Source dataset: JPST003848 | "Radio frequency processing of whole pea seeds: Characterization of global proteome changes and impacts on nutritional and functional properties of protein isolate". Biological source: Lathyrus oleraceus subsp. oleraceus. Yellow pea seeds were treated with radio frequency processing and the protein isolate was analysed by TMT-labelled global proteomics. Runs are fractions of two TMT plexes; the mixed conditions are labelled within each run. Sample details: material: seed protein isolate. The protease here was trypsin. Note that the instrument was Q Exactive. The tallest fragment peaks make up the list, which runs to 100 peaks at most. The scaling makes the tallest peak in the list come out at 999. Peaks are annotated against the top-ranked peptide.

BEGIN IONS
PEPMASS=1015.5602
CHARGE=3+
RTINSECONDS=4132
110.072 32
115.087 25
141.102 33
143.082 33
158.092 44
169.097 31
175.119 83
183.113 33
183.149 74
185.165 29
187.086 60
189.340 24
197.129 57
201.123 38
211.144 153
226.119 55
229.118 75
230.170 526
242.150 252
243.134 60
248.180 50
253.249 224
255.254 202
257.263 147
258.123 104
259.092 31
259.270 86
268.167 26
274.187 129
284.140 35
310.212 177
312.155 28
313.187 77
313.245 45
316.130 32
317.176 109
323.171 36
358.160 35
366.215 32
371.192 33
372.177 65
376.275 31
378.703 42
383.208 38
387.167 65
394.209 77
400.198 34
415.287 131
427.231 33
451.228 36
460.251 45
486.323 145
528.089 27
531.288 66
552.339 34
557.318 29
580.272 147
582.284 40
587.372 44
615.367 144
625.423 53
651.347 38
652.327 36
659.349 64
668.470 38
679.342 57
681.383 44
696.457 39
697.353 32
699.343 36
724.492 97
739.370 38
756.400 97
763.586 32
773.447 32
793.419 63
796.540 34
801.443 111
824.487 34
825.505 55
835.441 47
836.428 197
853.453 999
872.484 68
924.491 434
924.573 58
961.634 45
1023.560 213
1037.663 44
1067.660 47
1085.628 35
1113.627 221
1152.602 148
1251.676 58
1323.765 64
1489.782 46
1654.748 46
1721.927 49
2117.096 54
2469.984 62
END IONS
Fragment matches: 115.087 = a2 | 141.102 = int. AP-CO | 143.082 = b2 | 158.092 = y1-NH3 | 169.097 = int. AP | 175.119 = y1 | 183.149 = int. PL-CO | 201.123 = int. EV-CO | 211.144 = int. PL | 226.119 = int. PQ | 229.118 = int. EV | 230.170 = intact tag | 242.150 = b3 | 243.134 = int. IE | 258.123 = int. AW | 259.092 = int. EE | 268.167 = int. VAP | 274.187 = y2 | 310.212 = int. PLV | 313.187 = b4 | 316.130 = int. WE | 323.171 = int. PPQ | 358.160 = int. EEV | 372.177 = int. IEE | 378.703 = y7 2+ | 387.167 = int. AWE | 394.209 = int. APPQ | 415.287 = int. GK[TMT6plex] | 427.231 = y8 2+ | 451.228 = int. PPQAG | 460.251 = y4 | 486.323 = int. AGK[TMT6plex] | 531.288 = y5 | 552.339 = int. PLVIE | 557.318 = b9 2+ | 580.272 = int. PPQAGE | 582.284 = int. PQAGEV | 615.367 = int. EAGK[TMT6plex] | 625.423 = int. GK[TMT6plex]PL | 659.349 = y6 | 681.383 = int. PLVIEE | 699.343 = b7 | 739.370 = y7-NH3 | 756.400 = y7 | 835.441 = y8-H2O | 836.428 = y8-NH3 | 853.453 = y8 | 924.491 = y9 | 1023.560 = y10 | 1085.628 = a9 | 1113.627 = b9 | 1152.602 = y11 | 1251.676 = y12 | 1323.765 = b11
Proposed peptides:
1) AAVAWEAGK[TMT6plex]PLVIEEVEVAPPQAGEVR | 0.99
Mods: a TMT 6/10/11-plex tag on K9 | Chemical formula: C135[13C]4H223N34[15N]O41 | Monoisotopic mass: 3043.6545 Da | Precursor error: +1.4 ppm | Backbone bonds with an ion: 17 of 26 | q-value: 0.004 | Precursor neutral mass: 3043.659 Da